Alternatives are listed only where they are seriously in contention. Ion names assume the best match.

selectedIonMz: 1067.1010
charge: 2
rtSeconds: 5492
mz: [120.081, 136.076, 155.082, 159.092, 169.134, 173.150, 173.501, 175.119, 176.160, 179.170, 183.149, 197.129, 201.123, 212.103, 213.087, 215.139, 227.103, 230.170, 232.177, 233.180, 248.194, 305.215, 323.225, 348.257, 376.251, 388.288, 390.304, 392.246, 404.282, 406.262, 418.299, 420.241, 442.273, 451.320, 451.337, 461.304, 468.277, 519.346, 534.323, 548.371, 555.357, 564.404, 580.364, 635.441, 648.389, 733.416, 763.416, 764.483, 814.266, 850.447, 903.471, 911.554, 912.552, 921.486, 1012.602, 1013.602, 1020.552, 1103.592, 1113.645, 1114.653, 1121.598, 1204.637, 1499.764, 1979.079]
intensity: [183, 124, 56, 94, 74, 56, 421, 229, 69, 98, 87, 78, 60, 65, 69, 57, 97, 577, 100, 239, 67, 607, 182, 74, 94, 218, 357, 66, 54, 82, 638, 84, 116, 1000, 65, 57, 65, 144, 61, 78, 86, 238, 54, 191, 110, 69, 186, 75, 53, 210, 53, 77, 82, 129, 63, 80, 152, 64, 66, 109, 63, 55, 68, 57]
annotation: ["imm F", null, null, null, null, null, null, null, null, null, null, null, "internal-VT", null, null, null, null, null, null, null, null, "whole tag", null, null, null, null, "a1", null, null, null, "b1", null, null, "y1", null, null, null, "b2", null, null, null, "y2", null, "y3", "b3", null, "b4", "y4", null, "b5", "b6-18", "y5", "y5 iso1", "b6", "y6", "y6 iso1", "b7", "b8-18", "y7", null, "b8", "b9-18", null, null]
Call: (tmtpro)-ITEDSAVTTFEALK(tmtpro) (0.99)
Mods: a TMTpro tag on the N-terminus and a TMTpro tag on K14 | Elemental formula: C83[13C]14H159N17[15N]4O31 | Calculated monoisotopic mass: 2132.1862 Da | Mass error: +0.6 ppm | Matched intensity: 52% | Cleavages seen: 13 of 13 | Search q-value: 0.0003 | Measured neutral mass: 2132.187 Da | Stretches of unproven order: none

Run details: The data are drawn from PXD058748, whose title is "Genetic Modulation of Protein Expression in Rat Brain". The sample was sourced from Rattus norvegicus. Sample details: material: whole brain. Proteolysis: trypsin. The mass spectrometer used was Orbitrap Fusion, with HCD as the fragmentation method.